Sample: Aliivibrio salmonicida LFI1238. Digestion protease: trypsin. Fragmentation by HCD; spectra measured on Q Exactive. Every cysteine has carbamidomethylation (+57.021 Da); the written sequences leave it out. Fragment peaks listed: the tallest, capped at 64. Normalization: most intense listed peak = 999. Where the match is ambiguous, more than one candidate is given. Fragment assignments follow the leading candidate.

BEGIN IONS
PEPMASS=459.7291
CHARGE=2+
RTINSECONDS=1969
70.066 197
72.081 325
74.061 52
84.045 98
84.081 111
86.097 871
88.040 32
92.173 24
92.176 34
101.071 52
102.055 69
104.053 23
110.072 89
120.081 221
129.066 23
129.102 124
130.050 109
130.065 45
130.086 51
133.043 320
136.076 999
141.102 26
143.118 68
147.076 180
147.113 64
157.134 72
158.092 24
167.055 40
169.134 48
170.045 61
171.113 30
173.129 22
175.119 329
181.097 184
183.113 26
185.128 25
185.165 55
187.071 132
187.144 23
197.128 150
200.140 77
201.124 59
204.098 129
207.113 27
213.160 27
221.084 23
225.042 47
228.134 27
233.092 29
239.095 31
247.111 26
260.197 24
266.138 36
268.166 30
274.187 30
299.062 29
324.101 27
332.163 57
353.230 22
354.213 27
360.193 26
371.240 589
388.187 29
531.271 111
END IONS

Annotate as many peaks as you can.
175.119	y1
274.187	y2
371.240	y3
531.271	y4
266.138	y4++
388.187	b3
158.092	y1-NH3
353.230	y3-H2O
354.213	y3-NH3
207.113	b2-H2O
84.045	a1
197.128	a2
360.193	a3
324.101	int. YC
70.066	Imm-P
72.081	Imm-V
86.097	Imm-L/I
101.071	Imm-Q
133.043	Imm-C(cam)
136.076	Imm-Y

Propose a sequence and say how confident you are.
1. (pyro)-QLYCPVR 98%

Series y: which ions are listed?
y1, y2, y3 and y4.